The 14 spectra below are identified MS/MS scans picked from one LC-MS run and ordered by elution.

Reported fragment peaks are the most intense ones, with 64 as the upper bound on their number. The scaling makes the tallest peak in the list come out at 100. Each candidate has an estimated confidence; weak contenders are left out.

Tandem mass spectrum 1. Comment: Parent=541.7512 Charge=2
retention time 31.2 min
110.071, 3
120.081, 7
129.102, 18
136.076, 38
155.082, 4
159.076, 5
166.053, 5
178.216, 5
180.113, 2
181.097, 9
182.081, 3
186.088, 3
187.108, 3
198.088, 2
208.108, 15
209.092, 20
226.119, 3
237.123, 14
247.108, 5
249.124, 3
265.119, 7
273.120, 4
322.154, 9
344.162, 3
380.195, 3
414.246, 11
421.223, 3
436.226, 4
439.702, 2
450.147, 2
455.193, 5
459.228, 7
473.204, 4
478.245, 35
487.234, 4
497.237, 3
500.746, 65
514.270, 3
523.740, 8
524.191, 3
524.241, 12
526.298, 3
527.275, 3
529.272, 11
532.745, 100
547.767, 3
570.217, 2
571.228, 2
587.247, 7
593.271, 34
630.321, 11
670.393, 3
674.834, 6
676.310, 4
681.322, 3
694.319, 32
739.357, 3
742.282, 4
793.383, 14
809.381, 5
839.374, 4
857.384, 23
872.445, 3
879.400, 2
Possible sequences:
1. QPYTDGVRM(+15.99), 99%
Modifications: oxidation on M9; Elemental formula: C45H71N13O16S; Calculated mass: 1081.4862 Da; Bonds covered: 7 of 8; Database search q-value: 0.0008; Order taken from the database: Q1-P2
Annotation: 136.08 = Y immonium, 166.05 = y1, 208.11 = b2-H2O, 209.09 = b2-NH3, 226.12 = b2, 237.12 = int YT-CO, 247.11 = int YT-H2O, 265.12 = int YT, 322.15 = y2, 414.25 = y4-CH4SO, 421.22 = y3, 459.23 = b8++, 473.20 = b4-NH3, 478.25 = y4, 529.27 = y5-CH4SO, 532.75 = parent-H2O++, 587.25 = b5-H2O, 593.27 = y5, 630.32 = y6-CH4SO, 676.31 = y6-H2O, 694.32 = y6, 793.38 = y7-CH4SO, 839.37 = y7-H2O, 857.38 = y7

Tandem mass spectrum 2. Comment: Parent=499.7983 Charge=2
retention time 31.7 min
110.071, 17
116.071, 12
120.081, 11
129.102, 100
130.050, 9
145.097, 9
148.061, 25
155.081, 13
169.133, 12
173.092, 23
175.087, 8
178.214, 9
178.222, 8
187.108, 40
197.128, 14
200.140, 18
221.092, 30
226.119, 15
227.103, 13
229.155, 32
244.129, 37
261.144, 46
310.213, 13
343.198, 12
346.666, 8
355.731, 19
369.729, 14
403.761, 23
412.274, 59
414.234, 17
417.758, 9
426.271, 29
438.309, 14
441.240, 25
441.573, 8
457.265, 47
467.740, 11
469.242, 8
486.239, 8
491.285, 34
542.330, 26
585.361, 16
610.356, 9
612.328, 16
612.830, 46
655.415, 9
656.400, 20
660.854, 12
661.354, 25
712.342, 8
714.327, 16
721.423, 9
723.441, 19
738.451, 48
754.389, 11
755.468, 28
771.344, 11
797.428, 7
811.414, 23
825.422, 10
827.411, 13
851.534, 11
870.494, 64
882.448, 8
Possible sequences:
1. KDVAKPVIE, 99%
Modifications: none; Elemental formula: C45H79N11O14; Calculated mass: 997.5808 Da; Bonds covered: 7 of 8; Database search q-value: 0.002; Order taken from the database: P6-V7
Annotation: 130.05 = y1-H2O, 148.06 = y1, 169.13 = int PV-CO, 197.13 = int PV, 200.14 = int AK, 226.12 = b2-H2O, 227.10 = b2-NH3, 244.13 = b2, 261.14 = y2, 310.21 = int PVI, 343.20 = b3, 369.73 = b7++, 414.23 = b4, 417.76 = b8-NH3++, 426.27 = b8++, 438.31 = int KPVI, 457.27 = y4, 491.29 = parent-NH3++, 542.33 = b5, 585.36 = y5, 656.40 = y6, 721.42 = b7-NH3, 738.45 = b7, 755.47 = y7, 851.53 = b8, 870.49 = y8

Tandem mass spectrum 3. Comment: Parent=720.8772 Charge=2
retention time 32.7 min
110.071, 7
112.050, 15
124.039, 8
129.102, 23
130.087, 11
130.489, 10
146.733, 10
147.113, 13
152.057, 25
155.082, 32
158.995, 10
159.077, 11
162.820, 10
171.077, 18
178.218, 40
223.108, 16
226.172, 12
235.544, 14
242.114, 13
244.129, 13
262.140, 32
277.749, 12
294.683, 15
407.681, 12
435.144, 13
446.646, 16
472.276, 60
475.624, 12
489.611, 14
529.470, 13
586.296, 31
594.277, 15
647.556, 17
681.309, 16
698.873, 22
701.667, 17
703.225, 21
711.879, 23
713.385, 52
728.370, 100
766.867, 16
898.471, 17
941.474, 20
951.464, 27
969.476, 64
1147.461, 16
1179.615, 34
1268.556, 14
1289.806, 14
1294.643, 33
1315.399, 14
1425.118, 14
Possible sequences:
1. RVSQDAAPGSPLDK, 90%
Modifications: none; Elemental formula: C60H101N19O22; Calculated mass: 1439.7369 Da; Bonds covered: 5 of 13; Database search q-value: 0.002; Order taken from the database: R1-D5, P8-S10, P11-L12
Annotation: 129.10 = y1-H2O, 130.09 = y1-NH3, 147.11 = y1, 155.08 = int PG, 242.11 = int PGS, 244.13 = y2-H2O, 262.14 = y2, 472.28 = y4, 586.30 = b5, 713.39 = y7, 728.37 = b7, 951.46 = b10-H2O, 969.48 = b10, 1179.62 = b12, 1294.64 = b13

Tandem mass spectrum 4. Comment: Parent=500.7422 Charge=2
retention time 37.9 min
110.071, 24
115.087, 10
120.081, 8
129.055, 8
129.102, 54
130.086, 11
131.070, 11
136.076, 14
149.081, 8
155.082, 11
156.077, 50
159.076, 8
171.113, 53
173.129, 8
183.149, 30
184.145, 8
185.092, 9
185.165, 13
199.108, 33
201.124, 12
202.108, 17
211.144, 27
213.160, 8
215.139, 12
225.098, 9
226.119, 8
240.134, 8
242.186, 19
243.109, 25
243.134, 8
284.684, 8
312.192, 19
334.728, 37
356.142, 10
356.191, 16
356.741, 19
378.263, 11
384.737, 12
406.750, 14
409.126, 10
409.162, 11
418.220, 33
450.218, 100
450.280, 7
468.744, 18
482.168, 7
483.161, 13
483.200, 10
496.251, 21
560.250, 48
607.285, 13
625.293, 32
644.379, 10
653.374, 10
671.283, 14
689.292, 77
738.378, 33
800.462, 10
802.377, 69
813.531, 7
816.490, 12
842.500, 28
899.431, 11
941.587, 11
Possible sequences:
1. TPIEGM(+15.99)LSH, 99%
Modifications: oxidation on M6; Elemental formula: C42H69N11O15S; Calculated mass: 999.4695 Da; Bonds covered: 7 of 8; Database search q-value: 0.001; Order taken from the database: G5-M6
Annotation: 110.07 = H immonium, 156.08 = y1, 171.11 = a2, 173.13 = int LS-CO, 183.15 = int PI-CO, 199.11 = b2, 201.12 = int LS, 211.14 = int PI, 215.14 = int IE-CO, 225.10 = y2-H2O, 243.11 = y2, 243.13 = int IE, 312.19 = b3, 356.19 = y3, 418.22 = y8-CH4SO++, 450.22 = y8++, 468.74 = parent-CH4SO++, 496.25 = y5-CH4SO, 560.25 = y5, 625.29 = y6-CH4SO, 671.28 = y6-H2O, 689.29 = y6, 738.38 = y7-CH4SO, 802.38 = y7, 899.43 = y8

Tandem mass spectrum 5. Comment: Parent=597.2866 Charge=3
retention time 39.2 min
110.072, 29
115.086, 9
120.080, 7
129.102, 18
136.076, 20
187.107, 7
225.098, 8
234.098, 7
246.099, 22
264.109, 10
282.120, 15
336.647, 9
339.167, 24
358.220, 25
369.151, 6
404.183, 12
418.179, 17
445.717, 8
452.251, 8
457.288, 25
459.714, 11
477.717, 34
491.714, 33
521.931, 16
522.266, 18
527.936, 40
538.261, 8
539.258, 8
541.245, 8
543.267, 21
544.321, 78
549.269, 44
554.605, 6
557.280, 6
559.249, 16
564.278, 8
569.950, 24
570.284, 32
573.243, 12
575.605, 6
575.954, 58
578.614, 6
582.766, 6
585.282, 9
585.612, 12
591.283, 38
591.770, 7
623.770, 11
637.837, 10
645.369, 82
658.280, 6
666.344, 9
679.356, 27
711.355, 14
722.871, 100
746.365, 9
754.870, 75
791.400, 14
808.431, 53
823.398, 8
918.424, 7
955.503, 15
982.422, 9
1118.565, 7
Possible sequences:
1. GSHSM(+15.99)RYFYTSVSRP-(-0.98), 99%
Modifications: oxidation on M5 and amidation on the C-terminus; Elemental formula: C78H116N24O23S; Calculated mass: 1788.8366 Da; Bonds covered: 12 of 14; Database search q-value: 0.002; Order taken from the database: G1-S2, S13-R14
Annotation: 110.07 = H immonium, 115.09 = y1, 120.08 = F immonium, 136.08 = Y immonium, 187.11 = int SV, 225.10 = int SH, 264.11 = b3-H2O, 282.12 = b3, 336.65 = b6++, 358.22 = y3, 369.15 = b4, 418.18 = b7++, 457.29 = y4, 491.71 = b8++, 544.32 = y5, 549.27 = y13+++, 573.24 = b9++, 575.95 = parent-CH4SO+++, 591.28 = parent-H2O+++, 623.77 = b10++, 637.84 = y10++, 645.37 = y6, 658.28 = b11-H2O++, 679.36 = y11-CH4SO++, 711.36 = y11++, 722.87 = y12-CH4SO++, 754.87 = y12++, 791.40 = y7-NH3, 808.43 = y7, 823.40 = y13++, 918.42 = b8-CH4SO, 955.50 = y8, 982.42 = b8, 1118.57 = y9

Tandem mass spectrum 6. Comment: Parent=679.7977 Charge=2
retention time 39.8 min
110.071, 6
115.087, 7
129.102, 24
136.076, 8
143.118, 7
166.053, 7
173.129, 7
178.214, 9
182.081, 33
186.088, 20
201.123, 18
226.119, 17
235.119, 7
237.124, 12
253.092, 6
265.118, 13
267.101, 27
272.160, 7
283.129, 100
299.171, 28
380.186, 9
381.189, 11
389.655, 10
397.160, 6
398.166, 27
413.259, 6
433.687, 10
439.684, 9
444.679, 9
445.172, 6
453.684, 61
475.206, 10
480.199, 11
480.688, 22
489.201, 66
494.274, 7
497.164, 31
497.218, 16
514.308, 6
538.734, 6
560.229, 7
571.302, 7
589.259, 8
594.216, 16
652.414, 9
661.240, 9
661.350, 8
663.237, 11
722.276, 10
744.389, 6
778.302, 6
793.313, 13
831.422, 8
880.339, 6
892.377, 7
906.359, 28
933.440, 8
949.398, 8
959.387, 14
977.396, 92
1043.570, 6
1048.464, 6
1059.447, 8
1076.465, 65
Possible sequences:
1. SPHDEDPQAVTY, 90%
Modifications: none; Elemental formula: C58H83N15O23; Calculated mass: 1357.5786 Da; Bonds covered: 5 of 11; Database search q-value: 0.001; Order taken from the database: S1-P7
Annotation: 110.07 = H immonium, 136.08 = Y immonium, 173.13 = int VT-CO, 182.08 = y1, 201.12 = int VT, 226.12 = int PQ, 235.12 = int PH, 253.09 = int HD, 265.12 = y2-H2O, 272.16 = int AVT, 283.13 = y2, 299.17 = int QAV, 389.66 = b7++, 444.68 = b8-H2O++, 445.17 = b8-NH3++, 453.68 = b8++, 480.20 = b9-H2O++, 480.69 = b9-NH3++, 489.20 = b9++, 497.16 = int HDED, 538.73 = b10++, 589.26 = b11++, 594.22 = int PHDED, 663.24 = b6-H2O, 778.30 = b7, 906.36 = b8, 949.40 = a9, 959.39 = b9-H2O, 977.40 = b9, 1048.46 = a10, 1059.45 = b10-NH3, 1076.47 = b10

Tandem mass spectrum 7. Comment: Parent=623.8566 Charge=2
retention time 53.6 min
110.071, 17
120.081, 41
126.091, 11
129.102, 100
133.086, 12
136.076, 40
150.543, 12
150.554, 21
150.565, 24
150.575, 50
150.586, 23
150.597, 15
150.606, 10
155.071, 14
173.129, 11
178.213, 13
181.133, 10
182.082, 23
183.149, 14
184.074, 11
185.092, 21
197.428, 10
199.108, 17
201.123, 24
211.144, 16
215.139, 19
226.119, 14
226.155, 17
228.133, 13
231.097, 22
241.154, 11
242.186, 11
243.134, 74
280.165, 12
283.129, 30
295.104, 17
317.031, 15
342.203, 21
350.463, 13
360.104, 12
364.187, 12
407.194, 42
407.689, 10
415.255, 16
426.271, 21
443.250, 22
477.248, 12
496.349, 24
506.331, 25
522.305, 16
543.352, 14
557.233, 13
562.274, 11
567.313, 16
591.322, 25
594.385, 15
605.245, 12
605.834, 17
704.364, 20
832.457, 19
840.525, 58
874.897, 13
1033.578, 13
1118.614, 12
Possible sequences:
1. KYDPSLKPLSV, 90%
Modifications: none; Elemental formula: C58H95N13O17; Calculated mass: 1245.6969 Da; Bonds covered: 4 of 10; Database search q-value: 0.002; Order taken from the database: Y2-D3, P4-L6, P8-V11
Annotation: 136.08 = Y immonium, 407.19 = b3, 415.26 = y4, 543.35 = y5, 704.36 = b6, 832.46 = b7, 840.53 = y8, 1118.61 = y10

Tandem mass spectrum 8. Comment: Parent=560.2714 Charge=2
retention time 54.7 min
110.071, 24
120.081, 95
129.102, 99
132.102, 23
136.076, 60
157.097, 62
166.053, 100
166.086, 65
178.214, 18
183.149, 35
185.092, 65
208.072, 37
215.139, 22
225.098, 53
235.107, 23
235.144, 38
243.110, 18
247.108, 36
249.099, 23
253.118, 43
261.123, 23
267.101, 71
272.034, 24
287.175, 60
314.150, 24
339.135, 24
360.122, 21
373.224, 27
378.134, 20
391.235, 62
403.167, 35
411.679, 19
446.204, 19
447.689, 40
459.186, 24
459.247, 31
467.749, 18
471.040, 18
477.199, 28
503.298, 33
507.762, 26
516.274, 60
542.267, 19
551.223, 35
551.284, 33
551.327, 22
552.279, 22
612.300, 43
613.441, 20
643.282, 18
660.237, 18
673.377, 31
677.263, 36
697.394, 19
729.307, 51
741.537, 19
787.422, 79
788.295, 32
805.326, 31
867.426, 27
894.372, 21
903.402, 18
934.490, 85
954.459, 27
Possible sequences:
1. KYVPYSESF, 90%
Modifications: none; Elemental formula: C54H74N10O16; Calculated mass: 1118.5284 Da; Bonds covered: 3 of 8; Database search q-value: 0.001; Order taken from the database: K1-V3, P4-E7
Annotation: 120.08 = F immonium, 136.08 = Y immonium, 166.09 = y1, 235.11 = y2-H2O, 253.12 = y2, 373.22 = b3-H2O, 391.24 = b3, 477.20 = int PYSE, 729.31 = y6, 867.43 = b7, 954.46 = b8

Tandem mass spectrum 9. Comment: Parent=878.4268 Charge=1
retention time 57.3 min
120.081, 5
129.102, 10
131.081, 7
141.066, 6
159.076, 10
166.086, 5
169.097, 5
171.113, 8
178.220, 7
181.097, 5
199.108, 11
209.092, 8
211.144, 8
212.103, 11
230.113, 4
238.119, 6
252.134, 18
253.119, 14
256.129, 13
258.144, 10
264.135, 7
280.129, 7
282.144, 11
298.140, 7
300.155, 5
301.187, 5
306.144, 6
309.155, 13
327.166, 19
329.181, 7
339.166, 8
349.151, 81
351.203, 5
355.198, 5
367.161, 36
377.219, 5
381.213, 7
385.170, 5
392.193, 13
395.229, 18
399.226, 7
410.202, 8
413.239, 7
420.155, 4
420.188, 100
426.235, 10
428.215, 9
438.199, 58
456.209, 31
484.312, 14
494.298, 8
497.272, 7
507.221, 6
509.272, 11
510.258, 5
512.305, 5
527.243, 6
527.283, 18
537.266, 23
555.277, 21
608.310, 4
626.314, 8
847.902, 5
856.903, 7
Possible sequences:
1. EPASAVASF, 99%
Modifications: none; Elemental formula: C39H59N9O14; Calculated mass: 877.4181 Da; Bonds covered: 6 of 8; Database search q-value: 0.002; Order taken from the database: E1-A3
Annotation: 120.08 = F immonium, 166.09 = y1, 199.11 = a2, 212.10 = int ASA-H2O, 230.11 = int ASA, 238.12 = int PAS-H2O, 253.12 = y2, 256.13 = int PAS, 258.14 = int SAV, 298.14 = b3, 306.14 = y3-H2O, 327.17 = int PASA, 329.18 = int ASAV, 367.16 = b4-H2O, 385.17 = b4, 426.24 = int PASAV, 428.22 = a5, 438.20 = b5-H2O, 456.21 = b5, 497.27 = int PASAVA, 527.28 = a6, 537.27 = b6-H2O, 555.28 = b6, 608.31 = b7-H2O, 626.31 = b7

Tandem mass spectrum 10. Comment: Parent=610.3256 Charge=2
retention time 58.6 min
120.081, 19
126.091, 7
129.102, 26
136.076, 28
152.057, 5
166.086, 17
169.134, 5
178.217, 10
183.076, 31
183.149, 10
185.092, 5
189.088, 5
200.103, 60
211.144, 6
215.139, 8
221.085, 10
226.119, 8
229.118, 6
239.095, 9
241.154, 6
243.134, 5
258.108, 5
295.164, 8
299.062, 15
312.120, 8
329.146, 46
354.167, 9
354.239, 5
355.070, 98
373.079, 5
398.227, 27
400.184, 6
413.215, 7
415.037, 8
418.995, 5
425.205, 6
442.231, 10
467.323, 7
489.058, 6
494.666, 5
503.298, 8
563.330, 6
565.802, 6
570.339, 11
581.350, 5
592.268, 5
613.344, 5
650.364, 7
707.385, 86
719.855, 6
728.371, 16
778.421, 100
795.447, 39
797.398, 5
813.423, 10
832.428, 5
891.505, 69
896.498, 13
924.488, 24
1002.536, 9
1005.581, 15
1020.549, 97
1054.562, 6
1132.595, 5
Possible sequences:
1. AQELAGSRIGAF, 99%
Modifications: none; Elemental formula: C53H86N16O17; Calculated mass: 1218.6357 Da; Bonds covered: 8 of 11; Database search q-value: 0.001; Order taken from the database: A1-Q2, I9-A11
Annotation: 120.08 = F immonium, 166.09 = y1, 183.08 = b2-NH3, 200.10 = b2, 215.14 = int EL-CO, 243.13 = int EL, 258.11 = int QE, 312.12 = b3-NH3, 329.15 = b3, 425.21 = b4-NH3, 442.23 = b4, 563.33 = y5, 565.80 = y11-H2O++, 650.36 = y6, 707.39 = y7, 778.42 = y8, 813.42 = b8, 891.51 = y9, 1002.54 = y10-H2O, 1020.55 = y10, 1054.56 = b11

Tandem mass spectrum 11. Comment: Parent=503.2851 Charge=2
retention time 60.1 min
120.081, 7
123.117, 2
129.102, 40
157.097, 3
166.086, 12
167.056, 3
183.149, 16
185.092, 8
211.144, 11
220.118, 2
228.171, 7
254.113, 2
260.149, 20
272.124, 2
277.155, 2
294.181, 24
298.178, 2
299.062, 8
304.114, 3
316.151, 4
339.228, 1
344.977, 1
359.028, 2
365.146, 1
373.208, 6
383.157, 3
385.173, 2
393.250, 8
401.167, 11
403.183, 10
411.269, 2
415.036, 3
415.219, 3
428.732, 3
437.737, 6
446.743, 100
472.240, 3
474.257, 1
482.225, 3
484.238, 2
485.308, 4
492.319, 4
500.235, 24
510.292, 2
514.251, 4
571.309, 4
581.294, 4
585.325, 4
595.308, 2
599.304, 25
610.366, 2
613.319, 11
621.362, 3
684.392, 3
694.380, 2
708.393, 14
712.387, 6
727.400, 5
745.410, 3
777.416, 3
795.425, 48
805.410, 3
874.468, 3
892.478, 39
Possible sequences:
1. LPSSEVVKF, 99%
Modifications: none; Elemental formula: C47H76N10O14; Calculated mass: 1004.5542 Da; Bonds covered: 8 of 8; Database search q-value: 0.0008; Order taken from the database: none
Annotation: 120.08 = F immonium, 157.10 = int PS-CO, 166.09 = y1, 183.15 = a2, 185.09 = int PS, 211.14 = b2, 228.17 = int VK, 254.11 = int PSS-H2O, 272.12 = int PSS, 277.16 = y2-NH3, 294.18 = y2, 298.18 = b3, 304.11 = int SSE, 316.15 = int SEV, 393.25 = y3, 401.17 = int PSSE, 403.18 = int SSEV, 415.22 = int SEVV, 437.74 = y8-H2O++, 446.74 = y8++, 492.32 = y4, 500.24 = int PSSEV, 514.25 = b5, 585.33 = a6, 595.31 = b6-H2O, 599.30 = int PSSEVV, 613.32 = b6, 621.36 = y5, 684.39 = a7, 694.38 = b7-H2O, 708.39 = y6, 712.39 = b7, 777.42 = y7-H2O, 795.43 = y7, 874.47 = y8-H2O, 892.48 = y8

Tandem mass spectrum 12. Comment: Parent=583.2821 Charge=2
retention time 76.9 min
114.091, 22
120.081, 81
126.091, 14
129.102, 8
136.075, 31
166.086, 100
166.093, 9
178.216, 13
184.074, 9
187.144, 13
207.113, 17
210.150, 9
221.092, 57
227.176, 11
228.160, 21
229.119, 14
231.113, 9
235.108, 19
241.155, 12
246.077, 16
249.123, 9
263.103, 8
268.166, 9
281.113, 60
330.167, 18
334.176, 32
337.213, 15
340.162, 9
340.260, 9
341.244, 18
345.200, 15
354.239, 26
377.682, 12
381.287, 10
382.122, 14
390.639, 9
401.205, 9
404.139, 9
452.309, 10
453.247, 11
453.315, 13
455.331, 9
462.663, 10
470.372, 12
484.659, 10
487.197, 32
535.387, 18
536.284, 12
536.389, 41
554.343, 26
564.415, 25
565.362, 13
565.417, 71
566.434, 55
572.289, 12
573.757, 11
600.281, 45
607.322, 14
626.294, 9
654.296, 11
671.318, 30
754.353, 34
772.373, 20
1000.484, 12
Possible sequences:
1. M(+15.99)PNQIATLDF, 99%
Modifications: oxidation on M1; Elemental formula: C51H80N12O17S; Calculated mass: 1164.5485 Da; Bonds covered: 6 of 9; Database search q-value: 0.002; Order taken from the database: M1-Q4
Annotation: 120.08 = F immonium, 166.09 = y1, 263.10 = y2-H2O, 281.11 = y2, 330.17 = int TLD, 340.16 = int PNQ, 401.21 = int ATLD, 453.25 = int PNQI, 487.20 = b4, 536.28 = b5-CH4SO, 572.29 = a5, 600.28 = b5, 607.32 = b6-CH4SO, 654.30 = b6-NH3, 671.32 = b6, 754.35 = b7-H2O, 772.37 = b7, 1000.48 = b9

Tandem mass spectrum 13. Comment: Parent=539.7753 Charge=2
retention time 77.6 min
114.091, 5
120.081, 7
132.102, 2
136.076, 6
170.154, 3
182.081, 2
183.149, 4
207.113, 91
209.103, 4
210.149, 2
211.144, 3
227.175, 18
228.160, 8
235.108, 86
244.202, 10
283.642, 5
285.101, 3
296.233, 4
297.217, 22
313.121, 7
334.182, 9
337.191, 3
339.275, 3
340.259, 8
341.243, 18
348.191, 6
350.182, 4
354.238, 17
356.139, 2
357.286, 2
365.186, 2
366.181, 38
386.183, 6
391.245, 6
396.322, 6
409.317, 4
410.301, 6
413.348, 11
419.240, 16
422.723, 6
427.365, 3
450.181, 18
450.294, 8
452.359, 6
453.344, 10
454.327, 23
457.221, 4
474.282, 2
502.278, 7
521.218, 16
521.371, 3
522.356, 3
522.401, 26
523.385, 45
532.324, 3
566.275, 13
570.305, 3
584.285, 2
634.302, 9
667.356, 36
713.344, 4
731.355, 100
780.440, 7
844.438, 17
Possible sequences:
1. SFLPLAHM(+15.99)F, 99%
Modifications: oxidation on M8; Elemental formula: C52H75N11O12S; Calculated mass: 1077.5317 Da; Bonds covered: 6 of 8; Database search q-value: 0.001; Order taken from the database: S1-F2, M8-F9
Annotation: 120.08 = F immonium, 183.15 = int LP-CO, 207.11 = a2, 209.10 = int AH, 211.14 = int LP, 235.11 = b2, 285.10 = int HM(+15.99), 313.12 = y2, 334.18 = y6-CH4SO++, 348.19 = b3, 356.14 = int AHM(+15.99), 366.18 = y6++, 386.18 = y3-CH4SO, 419.24 = int PLAH, 422.72 = y7++, 450.18 = y3, 457.22 = y4-CH4SO, 521.22 = y4, 566.28 = int PLAHM(+15.99), 570.31 = y5-CH4SO, 634.30 = y5, 667.36 = y6-CH4SO, 731.36 = y6, 780.44 = y7-CH4SO, 844.44 = y7

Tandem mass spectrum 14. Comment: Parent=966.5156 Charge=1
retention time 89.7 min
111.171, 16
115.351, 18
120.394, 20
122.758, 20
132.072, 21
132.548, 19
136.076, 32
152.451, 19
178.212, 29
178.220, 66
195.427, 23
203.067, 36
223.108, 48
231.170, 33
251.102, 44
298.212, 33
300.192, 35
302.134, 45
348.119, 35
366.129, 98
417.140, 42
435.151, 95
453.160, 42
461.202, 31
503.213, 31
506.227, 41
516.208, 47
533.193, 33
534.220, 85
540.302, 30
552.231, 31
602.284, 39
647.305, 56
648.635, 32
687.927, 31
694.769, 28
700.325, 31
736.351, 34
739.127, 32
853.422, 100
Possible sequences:
1. SYDSVLALV, 99%
Modifications: none; Elemental formula: C44H71N9O15; Calculated mass: 965.5070 Da; Bonds covered: 5 of 8; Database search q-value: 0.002; Order taken from the database: S1-Y2, L6-A7, L8-V9
Annotation: 136.08 = Y immonium, 223.11 = a2, 231.17 = y2, 251.10 = b2, 298.21 = int LAL, 300.19 = int SVL, 302.13 = int DSV, 366.13 = b3, 435.15 = b4-H2O, 453.16 = b4, 534.22 = b5-H2O, 552.23 = b5, 647.31 = b6-H2O, 736.35 = b7

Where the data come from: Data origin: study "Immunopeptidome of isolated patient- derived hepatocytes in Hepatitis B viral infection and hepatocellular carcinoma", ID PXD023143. Sample organism: Homo sapiens. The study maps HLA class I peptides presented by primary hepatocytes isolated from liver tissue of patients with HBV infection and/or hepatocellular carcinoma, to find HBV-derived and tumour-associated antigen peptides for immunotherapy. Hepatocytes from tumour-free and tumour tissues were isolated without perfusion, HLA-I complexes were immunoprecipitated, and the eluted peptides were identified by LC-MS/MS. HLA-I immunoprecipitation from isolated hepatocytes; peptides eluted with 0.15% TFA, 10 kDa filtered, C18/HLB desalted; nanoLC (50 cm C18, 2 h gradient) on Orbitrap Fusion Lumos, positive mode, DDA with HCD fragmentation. Recorded for this sample: extract: HLA-I bound peptides (immunoprecipitation). Protease treatment was omitted before the peptides were measured. Instrument used: Orbitrap Fusion Lumos. Fragmentation used: HCD.